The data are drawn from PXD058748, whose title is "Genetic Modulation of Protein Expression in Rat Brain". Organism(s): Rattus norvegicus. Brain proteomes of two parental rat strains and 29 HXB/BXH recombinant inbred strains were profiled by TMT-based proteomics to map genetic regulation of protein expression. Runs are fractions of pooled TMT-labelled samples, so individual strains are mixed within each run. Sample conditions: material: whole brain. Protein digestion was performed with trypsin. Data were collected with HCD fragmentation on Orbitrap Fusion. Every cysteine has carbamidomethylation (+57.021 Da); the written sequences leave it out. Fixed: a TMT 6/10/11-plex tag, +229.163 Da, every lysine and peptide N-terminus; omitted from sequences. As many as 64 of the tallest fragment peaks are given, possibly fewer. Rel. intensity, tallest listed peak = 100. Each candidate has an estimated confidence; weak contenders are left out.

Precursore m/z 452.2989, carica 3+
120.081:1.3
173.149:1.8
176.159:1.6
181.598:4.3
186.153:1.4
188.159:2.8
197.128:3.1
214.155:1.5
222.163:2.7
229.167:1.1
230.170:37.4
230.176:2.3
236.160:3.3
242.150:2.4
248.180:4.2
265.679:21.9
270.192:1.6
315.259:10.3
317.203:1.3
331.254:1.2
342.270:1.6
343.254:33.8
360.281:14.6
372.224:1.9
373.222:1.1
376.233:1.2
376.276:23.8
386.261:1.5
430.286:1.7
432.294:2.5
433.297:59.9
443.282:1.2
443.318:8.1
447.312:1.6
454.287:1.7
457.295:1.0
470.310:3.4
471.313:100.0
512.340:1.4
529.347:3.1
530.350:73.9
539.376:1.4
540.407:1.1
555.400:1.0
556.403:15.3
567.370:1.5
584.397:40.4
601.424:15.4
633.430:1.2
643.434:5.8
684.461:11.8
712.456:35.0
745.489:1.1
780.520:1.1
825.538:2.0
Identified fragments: 376.276 -> y1 +K | 433.297 -> y2 +G | 530.350 -> y3 +P | 265.679 -> y3^2 | 643.434 -> y4 +L | 343.254 -> b1 +I | 471.313 -> b2 +Q | 584.397 -> b3 +L | 712.456 -> b4 +Q | 825.538 -> b5 +L | 512.340 -> y3-18 | 454.287 -> b2-17 | 567.370 -> b3-17 | 315.259 -> a1 | 443.318 -> a2 | 556.403 -> a3 | 684.461 -> a4 | 214.155 -> int. QL-28 | 242.150 -> int. QL | 230.170 -> tag ion
Match: IQLQLPGK
Assignment confidence: 99%
Alternatives: none in contention
Modified residues: only the fixed ones
Chemical formula: C57[13C]8H113N13[15N]2O15
Calculated monoisotopic mass: 1353.8750 Da
Neutral mass: 1353.875 Da
Residues the ladder does not order: none